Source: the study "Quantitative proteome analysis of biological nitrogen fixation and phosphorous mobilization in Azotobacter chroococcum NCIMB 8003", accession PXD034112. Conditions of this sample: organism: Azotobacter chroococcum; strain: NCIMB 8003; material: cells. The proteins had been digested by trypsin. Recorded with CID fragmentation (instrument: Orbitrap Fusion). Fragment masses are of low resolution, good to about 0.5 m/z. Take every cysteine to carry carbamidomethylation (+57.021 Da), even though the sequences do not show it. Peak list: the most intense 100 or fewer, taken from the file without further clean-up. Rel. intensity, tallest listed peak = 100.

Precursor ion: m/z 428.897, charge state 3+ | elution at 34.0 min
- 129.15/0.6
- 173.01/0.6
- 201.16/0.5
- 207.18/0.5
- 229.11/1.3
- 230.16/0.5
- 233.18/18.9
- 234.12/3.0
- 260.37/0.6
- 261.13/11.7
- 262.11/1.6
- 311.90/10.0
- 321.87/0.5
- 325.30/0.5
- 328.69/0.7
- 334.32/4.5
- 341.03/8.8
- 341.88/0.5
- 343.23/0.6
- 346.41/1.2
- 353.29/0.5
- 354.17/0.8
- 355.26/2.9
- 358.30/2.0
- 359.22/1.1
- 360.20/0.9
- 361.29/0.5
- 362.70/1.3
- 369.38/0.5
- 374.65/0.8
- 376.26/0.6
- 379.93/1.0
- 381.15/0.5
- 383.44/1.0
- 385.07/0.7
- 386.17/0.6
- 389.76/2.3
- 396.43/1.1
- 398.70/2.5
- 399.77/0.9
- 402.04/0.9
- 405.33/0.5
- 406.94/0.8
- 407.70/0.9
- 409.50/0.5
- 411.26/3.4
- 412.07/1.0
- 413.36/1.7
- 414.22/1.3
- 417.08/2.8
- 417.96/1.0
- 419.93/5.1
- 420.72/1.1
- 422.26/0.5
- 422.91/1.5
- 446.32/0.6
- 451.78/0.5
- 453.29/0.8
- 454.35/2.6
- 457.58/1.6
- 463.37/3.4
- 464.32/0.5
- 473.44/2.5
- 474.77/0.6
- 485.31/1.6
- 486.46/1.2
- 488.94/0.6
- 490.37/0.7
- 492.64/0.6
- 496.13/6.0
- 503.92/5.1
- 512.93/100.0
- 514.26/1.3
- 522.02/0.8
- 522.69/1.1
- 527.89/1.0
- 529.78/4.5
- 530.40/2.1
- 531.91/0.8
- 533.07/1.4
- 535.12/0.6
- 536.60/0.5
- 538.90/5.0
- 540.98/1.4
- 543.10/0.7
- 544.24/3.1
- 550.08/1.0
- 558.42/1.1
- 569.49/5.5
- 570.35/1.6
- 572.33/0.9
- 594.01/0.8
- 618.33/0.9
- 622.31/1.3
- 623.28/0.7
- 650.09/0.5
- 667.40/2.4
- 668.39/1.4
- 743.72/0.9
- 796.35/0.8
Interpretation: FIVEEPGTQHK
Assignment confidence: confident
Molecular formula: C58H89N15O18; Intensity explained: 59%; Bond coverage: 6 of 10; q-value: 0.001; Neutral mass: 1283.669 Da; Residues the ladder does not order: G7-K11
Peak identities: {"233.18": "a2", "261.13": "b2", "334.32": "y6^2", "358.30": "b6^2", "389.76": "y7-18^2", "398.70": "y7^2", "454.35": "y8-18^2", "463.37": "y8^2", "496.13": "y4-17", "503.92": "y9-18^2", "512.93": "y9^2", "569.49": "y10^2", "667.40": "y6", "668.39": "y6+i"}